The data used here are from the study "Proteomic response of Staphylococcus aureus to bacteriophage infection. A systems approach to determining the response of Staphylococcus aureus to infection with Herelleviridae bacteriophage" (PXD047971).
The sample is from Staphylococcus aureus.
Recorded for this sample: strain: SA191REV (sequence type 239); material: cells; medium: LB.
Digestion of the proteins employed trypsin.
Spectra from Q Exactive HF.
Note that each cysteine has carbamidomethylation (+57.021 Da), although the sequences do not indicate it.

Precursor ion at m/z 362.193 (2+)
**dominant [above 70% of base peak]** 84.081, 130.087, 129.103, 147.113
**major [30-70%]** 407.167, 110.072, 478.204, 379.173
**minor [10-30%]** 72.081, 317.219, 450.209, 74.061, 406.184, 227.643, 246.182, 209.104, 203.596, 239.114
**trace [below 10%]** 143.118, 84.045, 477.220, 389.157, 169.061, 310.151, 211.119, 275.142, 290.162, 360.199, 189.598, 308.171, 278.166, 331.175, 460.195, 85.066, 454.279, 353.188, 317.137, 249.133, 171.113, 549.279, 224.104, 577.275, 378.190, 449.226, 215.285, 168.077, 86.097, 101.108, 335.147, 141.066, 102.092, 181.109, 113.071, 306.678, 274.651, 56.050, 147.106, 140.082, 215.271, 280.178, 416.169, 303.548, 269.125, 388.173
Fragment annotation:
  147.11 y1 +K
  246.18 y2 +V
  317.22 y3 +A
  454.28 y4 +H
  227.64 y4^2+
  278.17 y5^2+ +T
  306.68 y6^2+ +G
  169.06 b2 +[Gln->pyro-Glu]-QG
  407.17 b4 +TH
  478.20 b5 +A
  577.28 b6 +V
  129.10 y1-H2O
  130.09 y1-NH3
  389.16 b4-H2O
  460.20 b5-H2O
  84.05 a1
  141.07 a2
  379.17 a4
  450.21 a5
  549.28 a6
  353.19 p-H2O^2+
  143.12 internal AV-CO
  171.11 internal AV
  181.11 internal HA-CO
  209.10 internal HA
  211.12 internal TH-CO
  239.11 internal TH
  308.17 internal HAV
  310.15 internal THA
  72.08 immonium V
  74.06 immonium T
  84.08 immonium K-NH3
  101.11 immonium K
  110.07 immonium H
Best match: [Gln->pyro-Glu]-QGTHAVK
Confidence: very strong
Elemental formula: C31H50N10O10
Theoretical neutral mass: 722.3711 Da
Intensity explained: 87%
Bond coverage: 6 of 6
Protein: Large ribosomal subunit protein uL4 (rplD, P61058)
Position in protein: 46-52
Residues whose order the peaks leave open: none